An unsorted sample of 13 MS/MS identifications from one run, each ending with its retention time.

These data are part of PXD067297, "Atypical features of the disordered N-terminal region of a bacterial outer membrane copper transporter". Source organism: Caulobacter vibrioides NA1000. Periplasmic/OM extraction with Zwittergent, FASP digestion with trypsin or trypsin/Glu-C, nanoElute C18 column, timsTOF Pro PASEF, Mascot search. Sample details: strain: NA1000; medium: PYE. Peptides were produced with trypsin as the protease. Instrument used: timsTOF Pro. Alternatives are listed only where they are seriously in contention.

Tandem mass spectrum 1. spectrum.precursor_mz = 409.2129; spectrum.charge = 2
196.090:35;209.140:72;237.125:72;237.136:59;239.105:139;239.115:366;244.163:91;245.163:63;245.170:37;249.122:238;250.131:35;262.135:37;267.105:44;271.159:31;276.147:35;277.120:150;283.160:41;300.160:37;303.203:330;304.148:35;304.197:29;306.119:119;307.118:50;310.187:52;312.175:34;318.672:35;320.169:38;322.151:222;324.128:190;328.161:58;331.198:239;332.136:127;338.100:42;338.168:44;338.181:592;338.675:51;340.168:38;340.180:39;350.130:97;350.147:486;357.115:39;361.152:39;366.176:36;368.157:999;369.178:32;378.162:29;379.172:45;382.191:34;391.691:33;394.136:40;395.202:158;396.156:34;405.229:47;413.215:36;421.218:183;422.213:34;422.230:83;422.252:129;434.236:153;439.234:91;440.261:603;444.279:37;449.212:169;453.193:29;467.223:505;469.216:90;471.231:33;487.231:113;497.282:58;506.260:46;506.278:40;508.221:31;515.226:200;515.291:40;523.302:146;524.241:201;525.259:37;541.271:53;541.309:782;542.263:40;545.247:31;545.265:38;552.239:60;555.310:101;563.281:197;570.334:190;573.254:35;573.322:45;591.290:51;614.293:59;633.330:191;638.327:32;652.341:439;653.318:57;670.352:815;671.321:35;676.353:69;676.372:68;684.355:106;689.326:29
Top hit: FETHVGK
Chance of being right: 99%
Alternative assignments: none
Peak assignments: 303.203 (y3 +VGK), 440.261 (y4 +H), 541.309 (y5 +T), 271.159 (y5++), 670.352 (y6 +E), 277.120 (b2 +FE), 378.162 (b3 +T), 515.226 (b4 +H), 614.293 (b5 +V), 671.321 (b6 +G), 422.252 (y4-H2O), 523.302 (y5-H2O), 652.341 (y6-H2O), 249.122 (a2), 487.231 (a4), 338.181 (internal-THV), 350.147 (internal-ETH-H2O), 368.157 (internal-ETH), 395.202 (internal-THVG), 467.223 (internal-ETHV)
Eluted at 11.4 min

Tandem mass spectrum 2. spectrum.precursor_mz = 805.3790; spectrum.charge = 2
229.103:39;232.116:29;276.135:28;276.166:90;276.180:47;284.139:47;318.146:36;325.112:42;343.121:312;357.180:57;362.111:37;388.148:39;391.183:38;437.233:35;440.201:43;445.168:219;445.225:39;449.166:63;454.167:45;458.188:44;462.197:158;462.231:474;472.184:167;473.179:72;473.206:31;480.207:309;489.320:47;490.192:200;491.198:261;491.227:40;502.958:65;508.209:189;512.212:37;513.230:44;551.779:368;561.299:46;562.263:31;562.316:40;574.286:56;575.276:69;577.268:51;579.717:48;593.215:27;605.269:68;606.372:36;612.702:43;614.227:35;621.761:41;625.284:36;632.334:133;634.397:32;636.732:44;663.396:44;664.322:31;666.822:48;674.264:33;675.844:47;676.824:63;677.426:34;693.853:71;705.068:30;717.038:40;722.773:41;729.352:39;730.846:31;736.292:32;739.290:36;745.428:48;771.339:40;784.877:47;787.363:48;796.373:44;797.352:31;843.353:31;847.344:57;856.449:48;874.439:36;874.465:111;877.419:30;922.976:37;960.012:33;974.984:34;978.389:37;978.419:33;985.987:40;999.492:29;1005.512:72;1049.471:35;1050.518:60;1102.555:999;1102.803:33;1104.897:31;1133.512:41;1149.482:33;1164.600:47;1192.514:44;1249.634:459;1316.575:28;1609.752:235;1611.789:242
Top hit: DGSTFPMELAVGETR
Chance of being right: 99%
Alternative assignments: none
Peak assignments: 276.166 (y2 +TR), 462.231 (y4 +GE), 561.299 (y5 +V), 632.334 (y6 +A), 745.428 (y7 +L), 874.465 (y8 +E), 1005.512 (y9 +M), 1102.555 (y10 +P), 551.779 (y10++), 1249.634 (y11 +F), 675.844 (y12++ +T), 508.209 (b5), 736.292 (b7 +PM), 978.419 (b9 +EL), 1049.471 (b10 +A), 856.449 (y8-H2O), 666.822 (y12-H2O++), 343.121 (b4-H2O), 490.192 (b5-H2O), 847.344 (b8-H2O), 1316.575 (b13-H2O), 480.207 (a5), 796.373 (parent-H2O++), 1609.752 (parent)
Eluted at 43.7 min

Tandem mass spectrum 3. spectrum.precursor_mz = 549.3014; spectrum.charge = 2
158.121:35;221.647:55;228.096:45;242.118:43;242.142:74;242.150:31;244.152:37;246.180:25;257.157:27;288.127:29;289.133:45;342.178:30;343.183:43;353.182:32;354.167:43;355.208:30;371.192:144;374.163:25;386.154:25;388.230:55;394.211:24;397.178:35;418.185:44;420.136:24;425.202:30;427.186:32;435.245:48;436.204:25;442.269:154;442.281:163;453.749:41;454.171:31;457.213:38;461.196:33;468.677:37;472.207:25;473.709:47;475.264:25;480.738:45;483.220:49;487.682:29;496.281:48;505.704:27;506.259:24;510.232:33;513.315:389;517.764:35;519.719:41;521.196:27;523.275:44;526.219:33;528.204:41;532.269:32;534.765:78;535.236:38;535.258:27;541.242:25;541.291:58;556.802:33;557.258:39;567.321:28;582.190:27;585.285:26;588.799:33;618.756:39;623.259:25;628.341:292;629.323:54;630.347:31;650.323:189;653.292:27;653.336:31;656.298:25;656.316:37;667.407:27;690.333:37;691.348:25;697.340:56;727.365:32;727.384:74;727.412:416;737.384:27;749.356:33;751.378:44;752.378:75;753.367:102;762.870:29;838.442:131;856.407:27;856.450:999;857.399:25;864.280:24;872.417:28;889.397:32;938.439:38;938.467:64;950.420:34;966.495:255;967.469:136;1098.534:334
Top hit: LQEVDAPAVR
Chance of being right: 99%
Alternative assignments: none
Peak assignments: 442.281 (y4), 513.315 (y5 +A), 257.157 (y5++), 628.341 (y6 +D), 727.412 (y7 +V), 856.450 (y8 +E), 242.150 (b2 +LQ), 371.192 (b3 +E), 585.285 (b5 +VD), 656.316 (b6 +A), 753.367 (b7 +P), 496.281 (y5-NH3), 355.208 (y7-H2O++), 838.442 (y8-H2O), 966.495 (y9-H2O), 967.469 (y9-NH3), 353.182 (b3-H2O), 354.167 (b3-NH3)
Eluted at 22.5 min

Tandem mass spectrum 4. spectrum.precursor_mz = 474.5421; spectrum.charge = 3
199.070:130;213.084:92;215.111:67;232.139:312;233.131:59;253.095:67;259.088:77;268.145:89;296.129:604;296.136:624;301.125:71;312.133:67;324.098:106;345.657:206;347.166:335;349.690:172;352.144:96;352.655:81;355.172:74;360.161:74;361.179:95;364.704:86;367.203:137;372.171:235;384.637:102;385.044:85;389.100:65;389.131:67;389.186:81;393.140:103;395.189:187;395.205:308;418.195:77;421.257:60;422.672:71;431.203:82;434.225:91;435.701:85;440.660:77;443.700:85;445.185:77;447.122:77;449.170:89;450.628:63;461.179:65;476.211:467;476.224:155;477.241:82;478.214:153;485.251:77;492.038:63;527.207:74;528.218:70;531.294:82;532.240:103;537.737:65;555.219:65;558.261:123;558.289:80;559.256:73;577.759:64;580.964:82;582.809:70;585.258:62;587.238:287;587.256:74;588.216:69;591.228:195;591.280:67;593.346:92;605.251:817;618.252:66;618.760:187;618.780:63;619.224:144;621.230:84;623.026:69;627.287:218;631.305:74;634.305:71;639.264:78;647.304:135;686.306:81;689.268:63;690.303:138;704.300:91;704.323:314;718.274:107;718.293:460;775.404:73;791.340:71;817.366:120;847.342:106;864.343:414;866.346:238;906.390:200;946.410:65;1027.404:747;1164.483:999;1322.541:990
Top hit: VSAHYC(+57.02)VEEDGR
Chance of being right: 99%
Alternative assignments: none
Peak assignments: 232.139 (y2 +GR), 347.166 (y3 +D), 476.211 (y4 +E), 605.251 (y5 +E), 704.323 (y6 +V), 864.343 (y7 +C(+57.02)), 1027.404 (y8 +Y), 1164.483 (y9 +H), 618.252 (y10++ +A), 1322.541 (y11 +S), 395.205 (b4), 558.261 (b5 +Y), 718.293 (b6 +C(+57.02)), 817.366 (b7 +V), 946.410 (b8 +E), 215.111 (y2-NH3), 587.238 (y5-H2O), 588.216 (y5-NH3), 686.306 (y6-H2O), 690.303 (a6), 296.136 (internal-SAH), 324.098 (internal-YC(+57.02))
Eluted at 14.6 min

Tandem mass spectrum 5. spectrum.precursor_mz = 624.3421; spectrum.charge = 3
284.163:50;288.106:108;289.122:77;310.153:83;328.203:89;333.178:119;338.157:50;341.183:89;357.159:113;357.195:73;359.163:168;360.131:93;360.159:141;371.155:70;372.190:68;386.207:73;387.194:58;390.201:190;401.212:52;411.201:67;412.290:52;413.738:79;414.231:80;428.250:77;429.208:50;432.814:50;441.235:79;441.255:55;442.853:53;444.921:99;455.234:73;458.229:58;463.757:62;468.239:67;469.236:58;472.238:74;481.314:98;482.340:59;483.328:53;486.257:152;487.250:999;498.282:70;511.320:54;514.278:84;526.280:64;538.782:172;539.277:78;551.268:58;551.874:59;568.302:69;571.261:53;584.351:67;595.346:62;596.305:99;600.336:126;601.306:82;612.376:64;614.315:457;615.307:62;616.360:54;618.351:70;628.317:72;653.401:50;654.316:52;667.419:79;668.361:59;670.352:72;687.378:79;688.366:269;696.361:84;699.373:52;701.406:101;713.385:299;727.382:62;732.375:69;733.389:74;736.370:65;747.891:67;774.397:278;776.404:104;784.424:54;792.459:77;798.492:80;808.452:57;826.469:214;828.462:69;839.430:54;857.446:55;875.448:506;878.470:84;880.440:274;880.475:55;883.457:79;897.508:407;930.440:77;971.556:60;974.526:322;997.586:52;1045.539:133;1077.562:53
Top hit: VGETVQVIAVTSSLPGEGK
Chance of being right: 99%
Alternative assignments: none
Peak assignments: 333.178 (y3 +EGK), 390.201 (y4 +G), 487.250 (y5 +P), 600.336 (y6 +L), 687.378 (y7 +S), 774.397 (y8 +S), 875.448 (y9 +T), 974.526 (y10 +V), 1045.539 (y11 +A), 387.194 (b4), 486.257 (b5 +V), 614.315 (b6 +Q), 713.385 (b7 +V), 826.469 (b8 +I), 897.508 (b9 +A), 372.190 (y4-H2O), 469.236 (y5-H2O), 670.352 (y7-NH3), 857.446 (y9-H2O), 514.278 (y11-H2O++), 468.239 (b5-H2O), 596.305 (b6-H2O), 696.361 (b7-NH3), 808.452 (b8-H2O), 880.475 (b9-NH3), 618.351 (parent-H2O+++), 428.250 (internal-TVQV), 458.229 (internal-ETVQ)
Eluted at 40.8 min

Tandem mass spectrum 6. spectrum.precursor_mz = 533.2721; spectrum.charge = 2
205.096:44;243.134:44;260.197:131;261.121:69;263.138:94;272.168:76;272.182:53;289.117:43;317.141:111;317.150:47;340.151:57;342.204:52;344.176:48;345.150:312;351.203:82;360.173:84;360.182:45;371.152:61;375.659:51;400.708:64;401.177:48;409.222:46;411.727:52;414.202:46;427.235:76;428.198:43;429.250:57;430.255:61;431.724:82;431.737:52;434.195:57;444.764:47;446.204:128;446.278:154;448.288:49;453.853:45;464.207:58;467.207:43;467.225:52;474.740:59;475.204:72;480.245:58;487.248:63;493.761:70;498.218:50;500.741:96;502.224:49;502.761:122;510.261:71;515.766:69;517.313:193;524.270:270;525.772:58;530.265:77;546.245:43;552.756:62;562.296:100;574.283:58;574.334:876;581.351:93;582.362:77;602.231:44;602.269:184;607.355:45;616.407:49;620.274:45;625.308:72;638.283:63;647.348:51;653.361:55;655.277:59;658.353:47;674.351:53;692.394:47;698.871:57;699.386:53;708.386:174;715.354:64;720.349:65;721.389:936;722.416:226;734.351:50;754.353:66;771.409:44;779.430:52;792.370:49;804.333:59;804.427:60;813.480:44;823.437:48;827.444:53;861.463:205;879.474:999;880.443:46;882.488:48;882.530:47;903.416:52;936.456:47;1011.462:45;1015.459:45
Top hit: GEGTFGAWIK
Chance of being right: 99%
Alternative assignments: none
Peak assignments: 260.197 (y2 +IK), 446.278 (y3 +W), 517.313 (y4 +A), 574.334 (y5 +G), 721.389 (y6 +F), 411.727 (y7++ +T), 879.474 (y8 +G), 620.274 (b7), 429.250 (y3-NH3), 804.427 (y7-H2O), 861.463 (y8-H2O), 431.724 (y8-NH3++), 602.269 (b7-H2O), 524.270 (parent-H2O++), 205.096 (internal-FG)
Eluted at 37.3 min

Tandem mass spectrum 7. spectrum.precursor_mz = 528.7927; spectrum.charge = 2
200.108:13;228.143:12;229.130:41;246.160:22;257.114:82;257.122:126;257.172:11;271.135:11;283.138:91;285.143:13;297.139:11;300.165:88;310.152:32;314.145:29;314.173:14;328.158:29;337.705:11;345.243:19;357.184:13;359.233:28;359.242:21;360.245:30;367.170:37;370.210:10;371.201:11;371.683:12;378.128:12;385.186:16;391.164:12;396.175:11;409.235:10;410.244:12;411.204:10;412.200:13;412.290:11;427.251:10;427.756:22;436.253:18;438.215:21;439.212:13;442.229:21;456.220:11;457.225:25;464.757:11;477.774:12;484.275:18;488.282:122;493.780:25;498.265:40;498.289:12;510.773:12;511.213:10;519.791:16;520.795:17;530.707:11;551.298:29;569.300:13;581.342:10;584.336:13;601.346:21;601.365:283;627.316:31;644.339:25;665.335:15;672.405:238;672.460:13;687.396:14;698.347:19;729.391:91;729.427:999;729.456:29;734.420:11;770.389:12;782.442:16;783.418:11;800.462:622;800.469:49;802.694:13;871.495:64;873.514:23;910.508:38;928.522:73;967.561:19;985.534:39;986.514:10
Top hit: AGGAAGALEIAR
Chance of being right: 99%
Alternative assignments: none
Peak assignments: 246.160 (y2 +AR), 359.242 (y3 +I), 488.282 (y4 +E), 601.365 (y5 +L), 672.405 (y6 +A), 729.427 (y7 +G), 800.462 (y8 +A), 871.495 (y9 +A), 436.253 (y9++), 928.522 (y10 +G), 464.757 (y10++), 985.534 (y11 +G), 257.122 (b4), 328.158 (b5 +A), 385.186 (b6 +G), 456.220 (b7 +A), 569.300 (b8 +L), 698.347 (b9 +E), 228.143 (y2-H2O), 229.130 (y2-NH3), 584.336 (y5-NH3), 782.442 (y8-H2O), 427.251 (y9-H2O++), 910.508 (y10-H2O), 484.275 (y11-H2O++), 310.152 (b5-H2O), 367.170 (b6-H2O), 438.215 (b7-H2O), 551.298 (b8-H2O), 300.165 (a5), 519.791 (parent-H2O++), 314.173 (internal-ALE)
Eluted at 26.2 min

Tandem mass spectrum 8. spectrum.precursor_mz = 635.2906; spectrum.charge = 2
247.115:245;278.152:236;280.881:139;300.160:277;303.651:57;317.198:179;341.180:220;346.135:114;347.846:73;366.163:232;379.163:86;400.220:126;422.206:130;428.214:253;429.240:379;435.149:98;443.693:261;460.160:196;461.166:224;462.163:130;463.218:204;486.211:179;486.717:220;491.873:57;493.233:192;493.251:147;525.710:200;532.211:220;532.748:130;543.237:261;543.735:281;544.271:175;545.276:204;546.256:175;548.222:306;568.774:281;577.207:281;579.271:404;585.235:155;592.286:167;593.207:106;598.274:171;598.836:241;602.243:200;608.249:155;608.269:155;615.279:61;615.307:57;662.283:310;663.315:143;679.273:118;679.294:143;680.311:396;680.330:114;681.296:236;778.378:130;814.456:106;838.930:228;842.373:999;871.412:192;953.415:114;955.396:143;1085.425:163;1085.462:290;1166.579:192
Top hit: ALDQYADAM(+15.99)QK
Chance of being right: 99%
Alternative assignments: none
Peak assignments: 422.206 (y3 +M(+15.99)QK), 493.251 (y4 +A), 608.269 (y5 +D), 842.373 (y7 +YA), 1085.462 (y9 +DQ), 543.237 (y9++), 300.160 (b3 +ALD), 428.214 (b4 +Q), 544.271 (y5-CH4SO), 662.283 (y6-NH3), 778.378 (y7-CH4SO), 953.415 (y8-NH3), 400.220 (a4), 543.735 (y9++ isotope)
Eluted at 17.3 min

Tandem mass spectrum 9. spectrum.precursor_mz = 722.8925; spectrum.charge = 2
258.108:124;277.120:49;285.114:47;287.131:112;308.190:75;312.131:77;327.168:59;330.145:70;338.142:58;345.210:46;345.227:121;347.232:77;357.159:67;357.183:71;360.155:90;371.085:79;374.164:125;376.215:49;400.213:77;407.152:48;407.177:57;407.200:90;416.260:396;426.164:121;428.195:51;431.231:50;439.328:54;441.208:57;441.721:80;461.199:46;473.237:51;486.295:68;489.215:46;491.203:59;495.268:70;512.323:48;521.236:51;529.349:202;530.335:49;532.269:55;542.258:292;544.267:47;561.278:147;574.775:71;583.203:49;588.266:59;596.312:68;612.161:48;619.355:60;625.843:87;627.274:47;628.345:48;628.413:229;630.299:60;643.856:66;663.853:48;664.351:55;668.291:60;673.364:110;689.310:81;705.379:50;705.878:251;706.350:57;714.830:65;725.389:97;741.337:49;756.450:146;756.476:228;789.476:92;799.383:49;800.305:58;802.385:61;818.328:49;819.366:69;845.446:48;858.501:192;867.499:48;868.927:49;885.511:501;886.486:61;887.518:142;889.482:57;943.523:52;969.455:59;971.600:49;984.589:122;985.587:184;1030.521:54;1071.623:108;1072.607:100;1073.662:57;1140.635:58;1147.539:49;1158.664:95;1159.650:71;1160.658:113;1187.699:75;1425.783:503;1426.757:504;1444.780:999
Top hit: TGQSSVEQVLAAVR
Chance of being right: 99%
Alternative assignments: none
Peak assignments: 345.227 (y3 +AVR), 416.260 (y4 +A), 529.349 (y5 +L), 628.413 (y6 +V), 756.476 (y7 +Q), 885.511 (y8 +E), 984.589 (y9 +V), 1071.623 (y10 +S), 1158.664 (y11 +S), 643.856 (y12++ +Q), 287.131 (b3 +TGQ), 374.164 (b4 +S), 461.199 (b5 +S), 689.310 (b7 +VE), 512.323 (y5-NH3), 867.499 (y8-H2O), 1140.635 (y11-H2O), 663.853 (y13-NH3++), 542.258 (b6-H2O), 1444.780 (parent), 664.351 (y13-NH3++ isotope)
Eluted at 40.7 min

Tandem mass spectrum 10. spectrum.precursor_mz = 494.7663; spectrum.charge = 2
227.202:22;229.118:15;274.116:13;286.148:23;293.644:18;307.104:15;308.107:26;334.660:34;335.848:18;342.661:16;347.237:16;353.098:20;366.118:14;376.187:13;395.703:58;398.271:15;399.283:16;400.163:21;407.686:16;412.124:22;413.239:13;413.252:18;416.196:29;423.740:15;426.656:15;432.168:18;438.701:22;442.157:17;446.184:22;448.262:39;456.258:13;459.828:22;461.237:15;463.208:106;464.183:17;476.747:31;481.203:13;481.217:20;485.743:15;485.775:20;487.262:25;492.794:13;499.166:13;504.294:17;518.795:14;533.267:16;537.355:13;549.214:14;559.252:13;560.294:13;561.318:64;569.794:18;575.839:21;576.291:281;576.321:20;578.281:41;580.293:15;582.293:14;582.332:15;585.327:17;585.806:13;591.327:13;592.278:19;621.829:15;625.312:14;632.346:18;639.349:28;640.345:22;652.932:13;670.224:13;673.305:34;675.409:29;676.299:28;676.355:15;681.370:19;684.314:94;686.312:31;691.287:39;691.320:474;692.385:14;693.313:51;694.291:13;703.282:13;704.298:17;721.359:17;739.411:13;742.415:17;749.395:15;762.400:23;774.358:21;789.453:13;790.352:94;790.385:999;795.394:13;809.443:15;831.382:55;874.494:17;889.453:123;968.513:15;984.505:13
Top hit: VVVDLC(+57.02)QR
Chance of being right: 99%
Alternative assignments: none
Peak assignments: 463.208 (y3 +C(+57.02)QR), 576.291 (y4 +L), 691.320 (y5 +D), 790.385 (y6 +V), 889.453 (y7 +V), 413.239 (b4), 286.148 (y2-NH3), 446.184 (y3-NH3), 673.305 (y5-H2O), 229.118 (internal-DL)
Eluted at 24.6 min

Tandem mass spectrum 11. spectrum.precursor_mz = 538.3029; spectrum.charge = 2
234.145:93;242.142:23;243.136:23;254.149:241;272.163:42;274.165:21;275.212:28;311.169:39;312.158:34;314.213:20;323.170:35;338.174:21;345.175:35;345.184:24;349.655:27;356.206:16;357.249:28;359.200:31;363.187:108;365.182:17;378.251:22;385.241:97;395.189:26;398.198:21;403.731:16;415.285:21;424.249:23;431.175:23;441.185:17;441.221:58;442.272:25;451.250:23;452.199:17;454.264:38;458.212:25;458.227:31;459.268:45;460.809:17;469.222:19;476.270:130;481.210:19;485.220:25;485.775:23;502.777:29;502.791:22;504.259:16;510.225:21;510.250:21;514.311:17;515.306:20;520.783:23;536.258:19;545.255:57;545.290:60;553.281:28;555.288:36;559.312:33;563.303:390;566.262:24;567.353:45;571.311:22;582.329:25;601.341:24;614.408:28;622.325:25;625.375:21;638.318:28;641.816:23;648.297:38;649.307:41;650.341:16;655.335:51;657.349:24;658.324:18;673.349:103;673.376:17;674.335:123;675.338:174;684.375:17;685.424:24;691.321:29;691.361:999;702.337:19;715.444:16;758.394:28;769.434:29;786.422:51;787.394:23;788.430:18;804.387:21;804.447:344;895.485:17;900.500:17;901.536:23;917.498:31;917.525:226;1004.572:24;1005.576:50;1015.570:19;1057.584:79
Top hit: ASLLQSIESK
Chance of being right: 99%
Alternative assignments: none
Peak assignments: 234.145 (y2 +SK), 363.187 (y3 +E), 476.270 (y4 +I), 563.303 (y5 +S), 691.361 (y6 +Q), 804.447 (y7 +L), 917.525 (y8 +L), 459.268 (y8++), 1004.572 (y9 +S), 502.791 (y9++), 272.163 (b3 +ASL), 385.241 (b4 +L), 345.175 (y3-H2O), 545.290 (y5-H2O), 673.349 (y6-H2O), 674.335 (y6-NH3), 900.500 (y8-NH3), 254.149 (b3-H2O), 582.329 (b6-H2O), 357.249 (a4), 458.227 (internal-QSIE)
Eluted at 35.3 min

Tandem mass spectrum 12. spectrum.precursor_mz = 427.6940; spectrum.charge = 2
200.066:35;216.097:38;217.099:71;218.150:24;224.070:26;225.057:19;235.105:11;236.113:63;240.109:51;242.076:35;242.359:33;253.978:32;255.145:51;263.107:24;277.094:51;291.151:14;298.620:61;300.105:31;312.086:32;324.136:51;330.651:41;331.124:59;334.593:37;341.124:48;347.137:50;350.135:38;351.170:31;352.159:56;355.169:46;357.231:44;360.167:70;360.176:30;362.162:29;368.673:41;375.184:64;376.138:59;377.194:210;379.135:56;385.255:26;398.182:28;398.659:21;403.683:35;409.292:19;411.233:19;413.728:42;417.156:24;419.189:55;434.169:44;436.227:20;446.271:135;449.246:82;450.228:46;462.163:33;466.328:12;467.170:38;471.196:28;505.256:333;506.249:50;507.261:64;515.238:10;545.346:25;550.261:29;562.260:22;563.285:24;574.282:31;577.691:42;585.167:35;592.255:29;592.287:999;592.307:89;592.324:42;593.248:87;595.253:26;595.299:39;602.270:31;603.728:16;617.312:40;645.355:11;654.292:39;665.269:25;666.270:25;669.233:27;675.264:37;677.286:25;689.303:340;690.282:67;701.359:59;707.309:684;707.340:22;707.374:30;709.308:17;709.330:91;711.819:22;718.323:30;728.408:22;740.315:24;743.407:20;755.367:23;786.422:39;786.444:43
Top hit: FDSGAMAR
Chance of being right: 95%
Alternative assignments: none
Peak assignments: 377.194 (y3 +MAR), 505.256 (y5 +GA), 592.287 (y6 +S), 707.309 (y7 +D), 263.107 (b2 +FD), 350.135 (b3 +S), 360.167 (y3-NH3), 574.282 (y6-H2O), 689.303 (y7-H2O), 690.282 (y7-NH3), 235.105 (a2), 419.189 (parent-NH3++), 216.097 (internal-SGA), 331.124 (internal-DSGA), 347.137 (internal-SGAM)
Eluted at 15.2 min

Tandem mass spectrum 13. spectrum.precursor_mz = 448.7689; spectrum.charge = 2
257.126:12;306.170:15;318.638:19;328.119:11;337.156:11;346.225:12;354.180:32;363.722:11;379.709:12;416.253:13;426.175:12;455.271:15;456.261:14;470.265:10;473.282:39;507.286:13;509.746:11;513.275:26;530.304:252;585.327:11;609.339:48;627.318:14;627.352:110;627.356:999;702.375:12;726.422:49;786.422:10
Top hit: GLVPGQAVR
Chance of being right: 99%
Alternative assignments: none
Peak assignments: 473.282 (y4), 530.304 (y5 +G), 627.356 (y6 +P), 726.422 (y7 +V), 455.271 (y4-H2O), 456.261 (y4-NH3), 513.275 (y5-NH3)
Eluted at 22.7 min